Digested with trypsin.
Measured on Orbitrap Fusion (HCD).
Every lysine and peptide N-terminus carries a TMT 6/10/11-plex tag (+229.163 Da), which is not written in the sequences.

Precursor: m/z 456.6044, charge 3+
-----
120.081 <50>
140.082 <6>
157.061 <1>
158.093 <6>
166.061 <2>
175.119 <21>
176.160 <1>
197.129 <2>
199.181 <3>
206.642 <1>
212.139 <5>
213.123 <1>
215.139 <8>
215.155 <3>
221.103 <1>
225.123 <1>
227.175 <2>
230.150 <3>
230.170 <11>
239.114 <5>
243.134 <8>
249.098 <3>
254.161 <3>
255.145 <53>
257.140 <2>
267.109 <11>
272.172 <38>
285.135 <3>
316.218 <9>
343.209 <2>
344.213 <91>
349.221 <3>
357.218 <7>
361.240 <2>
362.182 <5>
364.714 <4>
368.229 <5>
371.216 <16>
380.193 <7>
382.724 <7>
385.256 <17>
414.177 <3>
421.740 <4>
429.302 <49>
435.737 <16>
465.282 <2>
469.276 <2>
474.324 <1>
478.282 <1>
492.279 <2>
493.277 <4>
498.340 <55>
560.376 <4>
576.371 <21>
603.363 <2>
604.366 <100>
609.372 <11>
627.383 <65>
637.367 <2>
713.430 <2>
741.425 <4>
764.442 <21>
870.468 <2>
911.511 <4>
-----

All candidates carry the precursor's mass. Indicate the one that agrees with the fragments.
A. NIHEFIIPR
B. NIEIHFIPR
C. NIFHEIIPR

NIFHEIIPR, choice C.

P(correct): 0.99
Peak annotations:
120.081	imm. F
158.093	y1-NH3
175.119	y1
199.181	internal-II-CO
215.139	internal-EI-CO
225.123	internal-EI-H2O
227.175	internal-II
230.170	cleaved tag
239.114	internal-HE-CO
243.134	internal-EI
249.098	internal-HE-H2O
254.161	y2-H2O
255.145	y2-NH3
257.140	internal-FH-CO
267.109	internal-HE
272.172	y2
285.135	internal-FH
316.218	a1
344.213	b1
362.182	internal-HEI-H2O
368.229	y3-NH3
371.216	b4^2
380.193	internal-HEI
382.724	y6^2
385.256	y3
414.177	internal-FHE
429.302	a2
435.737	b5^2
492.279	b6^2
493.277	internal-HEII
498.340	y4
576.371	a3
604.366	b3
609.372	y5-H2O
627.383	y5
713.430	a4
741.425	b4
764.442	y6
870.468	b5
911.511	y7